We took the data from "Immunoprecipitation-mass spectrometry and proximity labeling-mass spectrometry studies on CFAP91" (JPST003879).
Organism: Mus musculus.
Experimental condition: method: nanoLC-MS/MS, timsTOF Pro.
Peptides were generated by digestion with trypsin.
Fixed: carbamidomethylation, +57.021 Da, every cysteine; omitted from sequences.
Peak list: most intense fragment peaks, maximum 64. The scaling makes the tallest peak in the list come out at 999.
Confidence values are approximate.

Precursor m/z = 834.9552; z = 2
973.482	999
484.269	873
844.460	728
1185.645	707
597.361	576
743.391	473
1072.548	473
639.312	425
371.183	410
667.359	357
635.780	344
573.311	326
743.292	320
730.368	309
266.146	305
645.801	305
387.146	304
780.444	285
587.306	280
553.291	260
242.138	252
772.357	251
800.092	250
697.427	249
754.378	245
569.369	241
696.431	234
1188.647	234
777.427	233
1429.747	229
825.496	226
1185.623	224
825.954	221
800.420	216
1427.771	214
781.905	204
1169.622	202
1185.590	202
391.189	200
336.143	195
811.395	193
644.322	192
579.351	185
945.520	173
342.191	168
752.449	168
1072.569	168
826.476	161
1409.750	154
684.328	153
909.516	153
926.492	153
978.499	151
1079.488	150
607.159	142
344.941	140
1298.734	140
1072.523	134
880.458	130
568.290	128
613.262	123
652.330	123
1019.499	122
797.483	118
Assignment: IQEIIVETPALASER
Est. probability: 0.99
Error: -8.1 ppm
Explained intensity: 36%
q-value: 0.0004
Measured neutral mass: 1667.896 Da
Fragment matches:
973.482	999 = y9
484.269	873 = b4
844.460	728 = y8
1185.645	707 = y11
597.361	576 = b5
743.391	473 = y7
1072.548	473 = ?
639.312	425 = ?
371.183	410 = ?
667.359	357 = ?
635.780	344 = ?
573.311	326 = ?
743.292	320 = ?
730.368	309 = ?
266.146	305 = ?
645.801	305 = ?
387.146	304 = ?
780.444	285 = ?
587.306	280 = ?
553.291	260 = ?
242.138	252 = ?
772.357	251 = ?
800.092	250 = ?
697.427	249 = ?
754.378	245 = ?
569.369	241 = a5
696.431	234 = b6
1188.647	234 = ?
777.427	233 = ?
1429.747	229 = ?
825.496	226 = ?
1185.623	224 = ?
825.954	221 = prec-H2O 2+
800.420	216 = ?
1427.771	214 = y13
781.905	204 = ?
1169.622	202 = ?
1185.590	202 = ?
391.189	200 = y3
336.143	195 = ?
811.395	193 = ?
644.322	192 = ?
579.351	185 = b5-H2O
945.520	173 = ?
342.191	168 = ?
752.449	168 = ?
1072.569	168 = y10
826.476	161 = ?
1409.750	154 = y13-H2O
684.328	153 = ?
909.516	153 = ?
926.492	153 = ?
978.499	151 = ?
1079.488	150 = ?
607.159	142 = ?
344.941	140 = ?
1298.734	140 = y12
1072.523	134 = ?
880.458	130 = ?
568.290	128 = ?
613.262	123 = ?
652.330	123 = ?
1019.499	122 = ?
797.483	118 = ?